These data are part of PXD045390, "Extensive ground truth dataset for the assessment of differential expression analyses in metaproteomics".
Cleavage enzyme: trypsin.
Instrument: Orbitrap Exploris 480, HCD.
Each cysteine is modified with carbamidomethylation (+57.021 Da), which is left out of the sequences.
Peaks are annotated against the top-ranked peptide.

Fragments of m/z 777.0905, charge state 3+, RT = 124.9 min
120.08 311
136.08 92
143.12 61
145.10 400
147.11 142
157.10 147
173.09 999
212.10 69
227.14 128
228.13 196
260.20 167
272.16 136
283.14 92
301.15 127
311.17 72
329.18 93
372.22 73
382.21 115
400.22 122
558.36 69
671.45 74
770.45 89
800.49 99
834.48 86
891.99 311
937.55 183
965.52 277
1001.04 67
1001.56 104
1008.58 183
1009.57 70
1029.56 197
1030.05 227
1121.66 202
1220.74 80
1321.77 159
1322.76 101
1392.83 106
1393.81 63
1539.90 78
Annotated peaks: 147.11 y1, 260.20 y2, 558.36 y6, 671.45 y7, 800.49 y8, 937.55 y9, 1008.58 y10, 1121.66 y11, 1220.74 y12, 1321.77 y13, 1392.83 y14, 1539.90 y15, 770.45 y15++, 834.48 y17++, 891.99 y18++, 965.52 y19++, 1001.04 y20++, 1029.56 y21++, 173.09 b2, 272.16 b3, 329.18 b4, 400.22 b5, 311.17 b4-H2O, 382.21 b5-H2O, 145.10 a2, 372.22 a5, 157.10 internal VG, 228.13 internal AVG, 120.08 Imm-F
Rank 1: TAVGAFN[+0.9840]GAFATVLAHELGAAVIK (confidence 98%)
Modifications: deamidation on N7
Precursor error: +0.8 ppm
Intensity explained: 82%
Cleavages seen: 18 of 23
Neutral mass: 2328.250 Da